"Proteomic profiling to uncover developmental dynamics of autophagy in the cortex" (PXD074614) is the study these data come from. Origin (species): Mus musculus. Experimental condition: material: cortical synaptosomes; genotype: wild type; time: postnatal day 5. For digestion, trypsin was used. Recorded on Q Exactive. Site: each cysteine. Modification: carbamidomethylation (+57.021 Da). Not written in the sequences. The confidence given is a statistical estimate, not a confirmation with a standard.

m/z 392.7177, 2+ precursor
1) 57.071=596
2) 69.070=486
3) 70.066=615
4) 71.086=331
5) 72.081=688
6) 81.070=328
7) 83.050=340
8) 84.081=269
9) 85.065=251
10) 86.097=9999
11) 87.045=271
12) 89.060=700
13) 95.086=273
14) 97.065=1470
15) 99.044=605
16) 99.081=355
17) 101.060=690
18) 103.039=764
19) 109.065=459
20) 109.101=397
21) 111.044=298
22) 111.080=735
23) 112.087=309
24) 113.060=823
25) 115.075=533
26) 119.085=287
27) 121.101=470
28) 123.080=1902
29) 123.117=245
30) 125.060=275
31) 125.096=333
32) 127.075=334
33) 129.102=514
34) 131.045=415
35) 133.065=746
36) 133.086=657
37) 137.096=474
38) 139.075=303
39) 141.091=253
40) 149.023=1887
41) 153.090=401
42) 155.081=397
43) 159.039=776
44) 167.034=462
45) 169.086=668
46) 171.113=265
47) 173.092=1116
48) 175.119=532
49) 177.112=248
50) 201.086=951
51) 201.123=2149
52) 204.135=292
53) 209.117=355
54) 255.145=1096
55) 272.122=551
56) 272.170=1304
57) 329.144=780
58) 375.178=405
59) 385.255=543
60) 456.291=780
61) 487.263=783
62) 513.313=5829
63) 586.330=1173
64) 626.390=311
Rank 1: [Carbamyl]-DIGAIPR, 0.85; alternatively another sequence or form, 0.15
Chemical formula: C33H57N11O11
Error: -3.9 ppm
Bonds covered: 6 of 6
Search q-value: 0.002
Protein match: Dihydropyrimidinase-related protein 5 (Dpysl5, Q9EQF6)
Protein's organism: Mus musculus
Measured neutral mass: 783.421 Da
Order not fixed by the main ion series: none
Ion assignments: 175.119 (y1), 272.170 (y2), 385.255 (y3), 456.291 (y4), 513.313 (y5), 626.390 (y6), 159.039 (b1), 272.122 (b2), 329.144 (b3), 255.145 (y2-17), 131.045 (a1), 171.113 (int(IG)), 70.066 (P immonium), 86.097 (L/I immonium), 112.087 (R-17 immonium)